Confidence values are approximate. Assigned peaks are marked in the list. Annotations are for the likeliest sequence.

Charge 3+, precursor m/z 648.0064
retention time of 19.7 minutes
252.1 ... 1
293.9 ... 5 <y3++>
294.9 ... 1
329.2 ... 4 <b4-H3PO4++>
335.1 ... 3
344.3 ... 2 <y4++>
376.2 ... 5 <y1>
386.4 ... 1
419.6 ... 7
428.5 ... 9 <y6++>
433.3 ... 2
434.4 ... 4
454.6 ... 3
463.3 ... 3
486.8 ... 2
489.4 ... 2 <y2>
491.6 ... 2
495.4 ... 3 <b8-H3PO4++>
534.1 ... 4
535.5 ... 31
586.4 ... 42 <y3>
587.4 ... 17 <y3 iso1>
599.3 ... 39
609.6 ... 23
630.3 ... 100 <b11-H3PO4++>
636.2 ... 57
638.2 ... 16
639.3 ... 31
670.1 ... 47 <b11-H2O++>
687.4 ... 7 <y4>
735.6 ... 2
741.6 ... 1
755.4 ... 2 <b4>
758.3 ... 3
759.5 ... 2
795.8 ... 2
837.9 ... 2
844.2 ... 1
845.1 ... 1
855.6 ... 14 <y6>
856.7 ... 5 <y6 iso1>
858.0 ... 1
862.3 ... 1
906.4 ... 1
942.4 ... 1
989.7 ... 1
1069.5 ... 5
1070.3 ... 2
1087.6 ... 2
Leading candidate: (tmt)-RS(ph)SDTSGSPATPLK(tmt) - 45%; or (tmt)-RSS(ph)DTSGSPATPLK(tmt) - 40%; or (tmt)-RSSDTSGS(ph)PATPLK(tmt) - 10%
The fragments leave the site open.

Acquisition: Biological source: Homo sapiens. Sample conditions: strain: ALL-5 primary acute lymphoblastic leukemia cells; material: cells (G1 phase, elutriated); health: acute lymphoblastic leukemia; medium: Iscove's Modified Dulbecco's Medium with supplements; extract: phosphopeptide enriched (TiO2 and Fe-NTA). Protein digestion was performed with trypsin. Spectra from Orbitrap Fusion Lumos. Fragment tolerance: 0.5 m/z.